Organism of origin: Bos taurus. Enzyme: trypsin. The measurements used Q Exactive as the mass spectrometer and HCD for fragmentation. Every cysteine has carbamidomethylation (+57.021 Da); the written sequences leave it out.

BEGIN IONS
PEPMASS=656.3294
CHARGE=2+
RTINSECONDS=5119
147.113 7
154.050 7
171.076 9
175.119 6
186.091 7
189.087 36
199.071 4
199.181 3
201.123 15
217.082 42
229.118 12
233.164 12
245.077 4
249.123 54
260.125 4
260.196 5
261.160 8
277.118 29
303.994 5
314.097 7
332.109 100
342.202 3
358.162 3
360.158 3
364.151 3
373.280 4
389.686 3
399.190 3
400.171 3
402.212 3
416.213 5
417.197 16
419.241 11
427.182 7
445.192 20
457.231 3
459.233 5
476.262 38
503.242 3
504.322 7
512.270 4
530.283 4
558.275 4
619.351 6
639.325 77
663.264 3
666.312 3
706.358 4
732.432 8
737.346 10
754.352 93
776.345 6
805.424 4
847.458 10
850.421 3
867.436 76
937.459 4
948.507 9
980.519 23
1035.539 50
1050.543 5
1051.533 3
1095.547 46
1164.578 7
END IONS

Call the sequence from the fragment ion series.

With m/z 656.3294 and charge 2+, the precursor has a neutral mass of 1310.644 Da.

From the C-terminus, the y series, with water plus one proton (19.018) as its origin:
y1 147.113: +128.095 = K
y2 260.196: +113.083 = L/I
y3 373.280: +113.084 = L/I
y4 504.322: +131.042 = M
y5 619.351: +115.029 = D
y6 732.432: +113.081 = L/I
y7 847.458: +115.026 = D
y8 948.507: +101.049 = T
y9 1035.539: +87.032 = S
y10 1164.578: +129.039 = E
MH+ minus the last y ion: 147.07 = F

Here is the b series, read from the N-terminus and starting from a proton (1.007):
b2 277.118: +276.111 = a gap, perhaps E + F
b3 364.151: +87.033 = S

Result: FESTDLDMLIK, 1310.643 Da (calculated). The steps do not tell L from I, so the letters chosen there are not shown by the ladders.

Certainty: firm
Peak assignments: y(1) +K (147.113), y(2) +I (260.196), y(3) +L (373.280), y(4) +M (504.322), y(5) +D (619.351), y(6) +L (732.432), y(7) +D (847.458), y(8) +T (948.507), y(9) +S (1035.539), y(10) +E (1164.578), b(2) +FE (277.118), b(3) +S (364.151), a(2) (249.123), LDM internal (360.158), STDL internal (417.197)
Probable second peptide in the scan: SEDLLDYGPFR [z=2] - y(1) (175.119), b(2) (217.082), b(3) (332.109), y(3) (419.241), b(4) (445.192), y(4) (476.262), b(5) (558.275), y(5) (639.325), y(6) (754.352), y(7) (867.436), y(8) (980.519), y(9) (1095.547)